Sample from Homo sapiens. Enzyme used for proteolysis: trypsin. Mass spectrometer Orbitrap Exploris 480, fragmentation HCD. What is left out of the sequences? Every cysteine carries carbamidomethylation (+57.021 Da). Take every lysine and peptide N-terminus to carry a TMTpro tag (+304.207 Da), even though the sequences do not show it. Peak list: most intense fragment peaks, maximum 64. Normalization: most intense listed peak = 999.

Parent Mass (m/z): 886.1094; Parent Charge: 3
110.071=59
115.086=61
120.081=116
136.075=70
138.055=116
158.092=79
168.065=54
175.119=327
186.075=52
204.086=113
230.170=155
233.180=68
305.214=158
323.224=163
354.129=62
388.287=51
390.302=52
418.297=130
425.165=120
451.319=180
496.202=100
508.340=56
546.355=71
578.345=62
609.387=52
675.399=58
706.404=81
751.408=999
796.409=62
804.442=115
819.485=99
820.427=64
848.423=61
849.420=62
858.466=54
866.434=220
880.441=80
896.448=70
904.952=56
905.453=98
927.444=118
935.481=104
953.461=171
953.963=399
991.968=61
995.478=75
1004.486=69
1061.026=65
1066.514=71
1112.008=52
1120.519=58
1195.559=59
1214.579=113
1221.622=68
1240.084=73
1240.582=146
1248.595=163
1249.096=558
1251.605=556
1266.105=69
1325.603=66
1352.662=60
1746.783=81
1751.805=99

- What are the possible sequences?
  1. LQEEMLQREEAEN(+0.98)TLQSFR: 99%

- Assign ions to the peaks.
  y1: 175.119
y6: 751.408
y7: 866.434
y8: 995.478
y9: 1066.514
y10: 1195.559
b1: 418.297
b2: 546.355
b3: 675.399
b4: 804.442
b5: 935.481
b13++: 953.461
y1-NH3: 158.092
y7-H2O: 848.423
a1: 390.302
precursor-NH3+++: 880.441
imm(F): 120.081
whole tag: 305.214
y7-H2O isotope: 849.420

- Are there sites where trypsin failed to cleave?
  The peptide has 1, after R8.